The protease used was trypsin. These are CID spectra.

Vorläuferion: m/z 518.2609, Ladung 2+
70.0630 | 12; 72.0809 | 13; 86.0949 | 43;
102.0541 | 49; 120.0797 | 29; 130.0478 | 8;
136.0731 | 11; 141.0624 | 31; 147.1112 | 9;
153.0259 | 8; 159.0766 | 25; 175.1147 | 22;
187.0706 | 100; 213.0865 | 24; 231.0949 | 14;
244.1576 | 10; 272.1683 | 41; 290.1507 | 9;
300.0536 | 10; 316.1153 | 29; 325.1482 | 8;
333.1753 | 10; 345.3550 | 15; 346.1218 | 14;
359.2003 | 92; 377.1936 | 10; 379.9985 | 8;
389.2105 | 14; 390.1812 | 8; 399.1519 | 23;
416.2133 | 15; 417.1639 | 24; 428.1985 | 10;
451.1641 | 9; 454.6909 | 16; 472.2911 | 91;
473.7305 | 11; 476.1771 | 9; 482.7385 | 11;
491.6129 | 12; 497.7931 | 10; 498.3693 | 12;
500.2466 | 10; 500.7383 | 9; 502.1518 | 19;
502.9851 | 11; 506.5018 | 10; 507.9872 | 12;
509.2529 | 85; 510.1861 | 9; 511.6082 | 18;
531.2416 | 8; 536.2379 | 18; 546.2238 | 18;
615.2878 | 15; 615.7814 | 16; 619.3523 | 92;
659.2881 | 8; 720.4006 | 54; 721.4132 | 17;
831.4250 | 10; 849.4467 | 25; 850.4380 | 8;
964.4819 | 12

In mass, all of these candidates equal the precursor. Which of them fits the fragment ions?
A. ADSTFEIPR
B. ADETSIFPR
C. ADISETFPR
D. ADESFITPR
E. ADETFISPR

Answer: E (ADETFISPR).

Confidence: 99%
Peak identities: 187.07 (b2), 619.35 (y5), 359.20 (y3), 472.29 (y4), 509.25 (precursor-18(2+)), 720.40 (y6), 102.05 (imm. E), 86.09 (imm. L/I), 272.17 (y2), 316.12 (b3), 120.08 (imm. F), 849.45 (y7), 159.08 (a2), 417.16 (b4), 213.09 (int. ET-18), 399.15 (b4-18), 546.22 (b5-18), 416.21 (y7-18(2+)), 346.12 (int. DET), 231.09 (int. ET), 70.06 (imm. P), 964.48 (y8), 473.73 (y8-18(2+)), 482.74 (y8(2+)), 831.43 (y7-18)